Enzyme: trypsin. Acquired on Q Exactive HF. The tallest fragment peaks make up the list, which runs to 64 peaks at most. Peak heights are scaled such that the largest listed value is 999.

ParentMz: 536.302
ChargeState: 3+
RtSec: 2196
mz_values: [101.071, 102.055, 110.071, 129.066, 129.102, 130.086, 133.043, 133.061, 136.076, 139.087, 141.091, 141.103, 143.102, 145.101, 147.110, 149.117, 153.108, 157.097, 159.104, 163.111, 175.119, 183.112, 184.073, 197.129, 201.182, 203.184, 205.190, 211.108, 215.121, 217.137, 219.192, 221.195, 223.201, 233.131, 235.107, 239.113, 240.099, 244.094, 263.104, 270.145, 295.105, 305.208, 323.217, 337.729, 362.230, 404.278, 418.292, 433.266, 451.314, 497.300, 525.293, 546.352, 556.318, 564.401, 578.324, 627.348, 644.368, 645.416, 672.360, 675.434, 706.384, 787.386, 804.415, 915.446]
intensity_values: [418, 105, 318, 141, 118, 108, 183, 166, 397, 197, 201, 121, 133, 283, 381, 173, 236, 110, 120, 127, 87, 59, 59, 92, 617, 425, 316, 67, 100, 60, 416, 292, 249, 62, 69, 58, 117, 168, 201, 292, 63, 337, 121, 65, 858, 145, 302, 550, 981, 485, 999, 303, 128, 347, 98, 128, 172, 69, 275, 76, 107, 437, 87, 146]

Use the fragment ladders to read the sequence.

Neutral mass 1605.884 Da (precursor m/z 536.302, 3+).

Start at 1.007 (a proton) and follow the b series from the N-terminus:
b1 362.230: +361.223 = G with the terminal +304.21
b2 525.293: +163.063 = Y
b3 672.360: +147.067 = F
b4 787.386: +115.026 = D
b5 915.446: +128.060 = Q
From the last b ion to the whole peptide (MH+, less water): 673.43 = an open gap

Together the steps give [+304.2054]-GYFDQ<673.43>, with each open stretch written as its mass.

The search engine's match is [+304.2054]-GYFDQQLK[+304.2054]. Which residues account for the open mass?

Gap 673.43 -> QLK[+304.2054] (673.443)
The whole peptide comes to 1605.898 Da, against 1605.884 measured.

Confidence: 99%
Peaks accounted for: 451.314 (y1 +K[+304.2054]), 564.401 (y2 +L), 362.230 (b1 +[+304.2054]-G), 525.293 (b2 +Y), 672.360 (b3 +F), 787.386 (b4 +D), 915.446 (b5 +Q), 675.434 (y3-NH3), 497.300 (a2), 644.368 (a3), 101.071 (immonium Q), 136.076 (immonium Y), 305.208 (cleaved tag)